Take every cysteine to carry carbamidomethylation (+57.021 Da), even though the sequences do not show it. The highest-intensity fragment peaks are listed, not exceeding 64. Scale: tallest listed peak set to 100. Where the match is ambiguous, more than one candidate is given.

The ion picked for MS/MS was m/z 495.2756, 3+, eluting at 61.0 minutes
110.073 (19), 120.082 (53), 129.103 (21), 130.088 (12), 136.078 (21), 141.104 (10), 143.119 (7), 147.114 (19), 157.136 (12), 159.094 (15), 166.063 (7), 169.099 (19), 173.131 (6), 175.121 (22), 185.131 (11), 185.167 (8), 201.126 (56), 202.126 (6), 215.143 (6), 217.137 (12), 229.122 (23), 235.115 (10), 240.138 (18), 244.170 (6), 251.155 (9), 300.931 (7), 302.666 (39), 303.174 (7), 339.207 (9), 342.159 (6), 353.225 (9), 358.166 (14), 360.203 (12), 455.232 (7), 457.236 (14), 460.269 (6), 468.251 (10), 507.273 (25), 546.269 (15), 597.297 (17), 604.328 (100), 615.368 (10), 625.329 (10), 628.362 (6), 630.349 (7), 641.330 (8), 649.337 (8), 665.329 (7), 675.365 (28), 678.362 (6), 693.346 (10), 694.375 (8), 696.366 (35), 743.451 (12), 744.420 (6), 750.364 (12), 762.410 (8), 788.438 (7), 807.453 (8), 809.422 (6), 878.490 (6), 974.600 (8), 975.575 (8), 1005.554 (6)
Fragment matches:
m/z 175.121: y1 +R
m/z 360.203: y3 +QG
m/z 507.273: y4 +F
m/z 604.328: y5 +P
m/z 302.666: y5++
m/z 675.365: y6 +A
m/z 788.438: y7 +I
m/z 628.362: y12++
m/z 229.122: b2 +VE
m/z 358.166: b3 +E
m/z 457.236: b4 +V
m/z 625.329: b6 +PA
m/z 696.366: b7 +A
m/z 678.362: b7-H2O
m/z 201.126: a2
m/z 141.104: internal PA-CO
m/z 157.136: internal AI-CO
m/z 169.099: internal PA
m/z 185.131: internal AI
m/z 240.138: internal PAA
m/z 339.207: internal VPAA
m/z 353.225: internal PAAI
m/z 120.082: Imm-F
Match: VEEVPAAIAPFQGR, high, 99%
Modified residues: none; Molecular formula: C67H106N18O20; Calculated mass: 1482.7831 Da; Precursor error: +14.7 ppm; Intensity explained: 58%; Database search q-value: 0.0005; Species: Homo sapiens; Termini: one end was not made by the enzyme

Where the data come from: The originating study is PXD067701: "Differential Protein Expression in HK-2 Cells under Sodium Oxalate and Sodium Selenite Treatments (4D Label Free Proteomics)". Sample organism: Homo sapiens. The sample: strain: HK-2; material: cells. The sample was digested using trypsin. Note that the data were acquired on Q Exactive with HCD fragmentation.